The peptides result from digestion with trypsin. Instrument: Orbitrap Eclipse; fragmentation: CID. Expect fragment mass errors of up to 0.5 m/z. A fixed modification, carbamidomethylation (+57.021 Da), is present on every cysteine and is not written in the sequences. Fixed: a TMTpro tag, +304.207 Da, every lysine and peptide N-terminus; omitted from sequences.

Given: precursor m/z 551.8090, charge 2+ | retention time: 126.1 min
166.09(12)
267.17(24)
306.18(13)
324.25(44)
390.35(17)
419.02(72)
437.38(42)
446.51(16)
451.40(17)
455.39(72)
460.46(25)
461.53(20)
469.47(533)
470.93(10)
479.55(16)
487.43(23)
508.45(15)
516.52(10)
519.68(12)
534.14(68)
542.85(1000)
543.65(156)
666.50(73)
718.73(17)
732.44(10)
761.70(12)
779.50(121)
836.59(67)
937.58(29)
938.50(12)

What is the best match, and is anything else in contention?
DVFLGTF (confidence 0.99)

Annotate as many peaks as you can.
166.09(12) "unassigned"
267.17(24) "y2"
306.18(13) "unassigned"
324.25(44) "y3"
390.35(17) "unassigned"
419.02(72) "unassigned"
437.38(42) "y4"
446.51(16) "unassigned"
451.40(17) "unassigned"
455.39(72) "unassigned"
460.46(25) "unassigned"
461.53(20) "unassigned"
469.47(533) "unassigned"
470.93(10) "unassigned"
479.55(16) "unassigned"
487.43(23) "unassigned"
508.45(15) "unassigned"
516.52(10) "unassigned"
519.68(12) "unassigned"
534.14(68) "unassigned"
542.85(1000) "precursor-H2O^2"
543.65(156) "unassigned"
666.50(73) "b3"
718.73(17) "unassigned"
732.44(10) "unassigned"
761.70(12) "unassigned"
779.50(121) "b4"
836.59(67) "b5"
937.58(29) "b6"
938.50(12) "b6 isotope"

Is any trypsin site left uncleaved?
None present.